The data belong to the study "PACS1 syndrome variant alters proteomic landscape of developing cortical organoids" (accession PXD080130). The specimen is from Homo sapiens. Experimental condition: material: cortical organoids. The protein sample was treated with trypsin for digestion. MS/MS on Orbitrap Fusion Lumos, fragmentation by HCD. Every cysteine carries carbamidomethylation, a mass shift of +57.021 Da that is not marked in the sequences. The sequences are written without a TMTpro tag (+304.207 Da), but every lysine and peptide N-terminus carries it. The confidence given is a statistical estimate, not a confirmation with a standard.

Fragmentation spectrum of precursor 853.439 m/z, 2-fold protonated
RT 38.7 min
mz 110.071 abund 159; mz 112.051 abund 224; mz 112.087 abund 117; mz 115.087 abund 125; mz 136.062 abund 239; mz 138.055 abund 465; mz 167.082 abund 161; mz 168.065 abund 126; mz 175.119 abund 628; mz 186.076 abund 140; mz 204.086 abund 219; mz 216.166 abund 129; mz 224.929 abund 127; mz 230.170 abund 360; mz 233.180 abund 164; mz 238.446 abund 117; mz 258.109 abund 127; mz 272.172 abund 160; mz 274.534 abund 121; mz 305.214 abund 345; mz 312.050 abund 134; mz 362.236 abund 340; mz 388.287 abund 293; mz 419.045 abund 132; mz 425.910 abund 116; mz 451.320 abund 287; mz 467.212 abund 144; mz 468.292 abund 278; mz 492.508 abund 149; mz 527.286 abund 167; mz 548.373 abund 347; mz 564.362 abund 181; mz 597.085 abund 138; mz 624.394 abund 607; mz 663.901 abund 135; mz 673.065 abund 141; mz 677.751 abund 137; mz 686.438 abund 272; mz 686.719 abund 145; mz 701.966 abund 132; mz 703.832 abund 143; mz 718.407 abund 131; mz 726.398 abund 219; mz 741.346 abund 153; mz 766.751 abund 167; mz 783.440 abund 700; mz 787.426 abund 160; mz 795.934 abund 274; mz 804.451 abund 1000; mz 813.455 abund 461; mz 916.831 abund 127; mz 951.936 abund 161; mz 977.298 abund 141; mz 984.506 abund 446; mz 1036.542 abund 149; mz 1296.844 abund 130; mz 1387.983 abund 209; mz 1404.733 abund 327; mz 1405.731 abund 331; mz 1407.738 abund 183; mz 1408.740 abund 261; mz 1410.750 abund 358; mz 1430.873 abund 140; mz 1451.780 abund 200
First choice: GPAGEAGAS[Phospho]PPVRR
Posterior probability: 0.90
Next best: nothing close
Mods: phosphorylation on S9; Monoisotopic mass: 1704.8633 Da; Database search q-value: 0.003; From protein: Beta-2-syntrophin (SNTB2, Q13425); Neutral mass: 1704.863 Da
Annotated peaks:
- 804.451: precursor-98^2
- 175.119: y1
- 624.394: y5
- 984.506: b9-98
- 305.214: cleaved tag
- 362.236: b1
- 787.426: b6
- 258.109: internal AGE
- 112.087: immonium R-17